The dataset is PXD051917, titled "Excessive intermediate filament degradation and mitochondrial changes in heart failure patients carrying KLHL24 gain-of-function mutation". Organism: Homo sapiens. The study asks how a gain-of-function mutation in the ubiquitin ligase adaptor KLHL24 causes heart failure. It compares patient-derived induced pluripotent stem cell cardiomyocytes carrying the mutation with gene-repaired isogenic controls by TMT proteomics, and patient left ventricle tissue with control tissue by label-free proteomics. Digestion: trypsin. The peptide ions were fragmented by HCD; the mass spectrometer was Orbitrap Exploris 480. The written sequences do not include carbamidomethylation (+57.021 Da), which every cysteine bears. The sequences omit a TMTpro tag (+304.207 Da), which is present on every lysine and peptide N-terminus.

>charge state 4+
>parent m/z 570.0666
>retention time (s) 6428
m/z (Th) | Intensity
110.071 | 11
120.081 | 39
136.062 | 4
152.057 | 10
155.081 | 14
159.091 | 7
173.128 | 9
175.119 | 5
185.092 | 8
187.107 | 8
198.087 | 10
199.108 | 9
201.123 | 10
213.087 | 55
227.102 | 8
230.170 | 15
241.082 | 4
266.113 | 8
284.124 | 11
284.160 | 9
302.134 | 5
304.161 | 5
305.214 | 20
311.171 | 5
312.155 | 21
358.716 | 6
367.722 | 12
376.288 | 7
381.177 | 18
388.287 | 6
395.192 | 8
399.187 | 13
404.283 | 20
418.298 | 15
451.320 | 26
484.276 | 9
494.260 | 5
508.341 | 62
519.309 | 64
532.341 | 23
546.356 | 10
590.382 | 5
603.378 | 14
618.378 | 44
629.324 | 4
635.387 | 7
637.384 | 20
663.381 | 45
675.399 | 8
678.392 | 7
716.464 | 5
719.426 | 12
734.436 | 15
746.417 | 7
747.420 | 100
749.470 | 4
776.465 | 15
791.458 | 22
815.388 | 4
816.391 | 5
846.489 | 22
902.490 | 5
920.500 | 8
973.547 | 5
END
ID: VDVEVPDVSLEGPEGK, probability 99%
Formula: C88[13C]14H167N19[15N]4O34; Error: -1.0 ppm; Matched intensity: 65%; From protein: Neuroblast differentiation-associated protein AHNAK (AHNAK, Q09666); Taxon: Homo sapiens; Neutral mass: 2276.237 Da; Order not shown by the fragments: P6-L10
Ion assignments:
y1 451.320
y2 508.341
y3 637.384
y4 734.436
y4²⁺ 367.722
y5 791.458
y6 920.500
b1 404.283
b2 519.309
b3 618.378
b4 747.420
b5 846.489
y4-H2O²⁺ 358.716
y6-H2O 902.490
a1 376.288
a3 590.382
a4 719.426
int(GP) 155.081
int(SL-CO) 173.128
int(PD-CO) 185.092
int(VS) 187.107
int(PE-CO) 199.108
int(SL) 201.123
int(PD) 213.087
int(PE) 227.102
int(EGP-H2O) 266.113
int(EGP) 284.124
int(DVS) 302.134
int(VPD) 312.155
int(PDVS) 399.187
intact tag 305.214